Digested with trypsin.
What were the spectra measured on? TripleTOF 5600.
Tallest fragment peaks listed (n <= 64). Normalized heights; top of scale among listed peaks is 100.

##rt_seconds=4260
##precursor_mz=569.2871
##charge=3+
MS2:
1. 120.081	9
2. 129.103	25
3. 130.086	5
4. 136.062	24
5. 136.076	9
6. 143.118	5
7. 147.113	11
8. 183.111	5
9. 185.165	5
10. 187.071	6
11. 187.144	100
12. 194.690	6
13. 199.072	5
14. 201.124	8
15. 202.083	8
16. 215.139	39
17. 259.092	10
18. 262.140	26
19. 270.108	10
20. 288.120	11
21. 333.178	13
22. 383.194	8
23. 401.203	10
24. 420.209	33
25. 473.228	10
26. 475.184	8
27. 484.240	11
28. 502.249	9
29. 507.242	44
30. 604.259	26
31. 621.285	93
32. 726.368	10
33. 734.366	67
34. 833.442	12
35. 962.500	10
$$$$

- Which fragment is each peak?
  147.113	y1
262.140	y2
333.178	y3
420.209	y4
507.242	y5
621.285	y6
734.366	y7
833.442	y8
215.139	b2
401.203	b4
502.249	b5
129.103	y1-H2O
130.086	y1-NH3
604.259	y6-NH3
473.228	y9-NH3++
383.194	b4-H2O
484.240	b5-H2O
726.368	b7-H2O
187.144	a2
187.071	int(AD)
202.083	int(NS)
259.092	int(EE)
270.108	int(ADT-H2O)
288.120	int(ADT)

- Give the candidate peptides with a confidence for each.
  TLADTLEEVLNSSADK (prob. 99%)